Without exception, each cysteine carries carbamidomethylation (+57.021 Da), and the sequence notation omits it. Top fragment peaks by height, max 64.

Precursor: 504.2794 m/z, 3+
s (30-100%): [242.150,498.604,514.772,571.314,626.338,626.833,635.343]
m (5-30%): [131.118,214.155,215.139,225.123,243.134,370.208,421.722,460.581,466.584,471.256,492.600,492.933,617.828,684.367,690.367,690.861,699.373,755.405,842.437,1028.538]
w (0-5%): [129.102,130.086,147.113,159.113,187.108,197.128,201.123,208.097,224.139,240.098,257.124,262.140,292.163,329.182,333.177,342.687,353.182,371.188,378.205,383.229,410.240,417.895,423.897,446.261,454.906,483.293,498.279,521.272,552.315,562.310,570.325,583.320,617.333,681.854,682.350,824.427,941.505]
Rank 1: LQQLSVSATHLADK
Estimated probability: 99%
Other candidates: none
Mods: none | Monoisotopic mass: 1509.8151 Da | Intensity explained: 88% | Neutral mass: 1509.816 Da | Order taken from the database: none
Ions assigned: 129.102 y1-18, 130.086 y1-17, 147.113 y1, 159.113 internal SV-28, 187.108 internal SV, 201.123 internal LS, 214.155 a2, 224.139 b2-18, 225.123 b2-17, 242.150 b2, 257.124 internal QQ, 262.140 y2, 292.163 y5^2, 329.182 internal QLS, 333.177 y3, 342.687 y6^2, 353.182 b3-17, 370.208 b3, 378.205 y7^2, 421.722 y8^2, 423.897 y12^3, 446.261 y4, 466.584 y13^3, 471.256 y9^2, 483.293 b4, 498.279 precursor-18^3, 498.604 precursor-17^3, 514.772 y10^2, 552.315 b5-18, 562.310 y11-18^2, 570.325 b5, 571.314 y11^2, 583.320 y5, 626.338 y12-18^2, 626.833 y12-17^2, 635.343 y12^2, 684.367 y6, 690.367 y13-18^2, 690.861 y13-17^2, 699.373 y13^2, 755.405 y7, 824.427 y8-18, 842.437 y8, 941.505 y9, 1028.538 y10

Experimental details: The sample: run type: standard. The experiment used HCD for fragmentation. Source: synthetic peptides.